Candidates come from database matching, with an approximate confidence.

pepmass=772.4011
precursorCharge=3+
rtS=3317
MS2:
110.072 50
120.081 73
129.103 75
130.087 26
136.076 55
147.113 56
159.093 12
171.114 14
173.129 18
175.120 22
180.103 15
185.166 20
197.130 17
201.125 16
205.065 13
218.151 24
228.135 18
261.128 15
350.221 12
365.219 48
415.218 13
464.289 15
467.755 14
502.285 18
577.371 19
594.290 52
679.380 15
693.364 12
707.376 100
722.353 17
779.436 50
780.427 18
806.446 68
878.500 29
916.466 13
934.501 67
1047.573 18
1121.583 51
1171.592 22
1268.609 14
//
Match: IVHDELVQLM(ox)GGEVSDLVFAK [high]
Elemental formula: C103H167N25O33S
Calculated mass: 2314.1879 Da
Precursor error: -2.8 ppm
Bond coverage: 14 of 20
Order not shown by the fragments: I1-H3, D4-E5, G11-E13, S15-D16
Annotation:
H immonium 110.072
F immonium 120.081
y1-18 129.103
y1-17 130.087
y1 147.113
a2 185.166
y2-17 201.125
int M(ox)G 205.065
y2 218.151
int VQ 228.135
int LM(ox) 261.128
b3 350.221
y3 365.219
int VSDL 415.218
y4 464.289
b8^2 467.755
y5 577.371
b5 594.290
a6 679.380
b6 707.376
y7 779.436
b7 806.446
y8 878.500
b8 934.501
b9 1047.573
y11 1121.583
y12 1268.609

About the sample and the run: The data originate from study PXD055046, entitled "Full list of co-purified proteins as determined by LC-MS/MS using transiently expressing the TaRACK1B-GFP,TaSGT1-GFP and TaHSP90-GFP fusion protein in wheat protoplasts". The sample was obtained from Triticum aestivum. GFP-tagged wheat proteins TaRACK1B, TaSGT1 and TaHSP90 were transiently expressed in wheat protoplasts and immunoprecipitated to identify their co-purifying interacting proteins by LC-MS/MS. Each run holds the pull-down of one bait protein. Sample details: material: protoplasts; genotype: transient expression of TaSGT1-GFP; treatment: bait TaSGT1-GFP; time: 16 h after transfection; extract: immunoprecipitation eluate. The digest was prepared with trypsin. The method of fragmentation was HCD.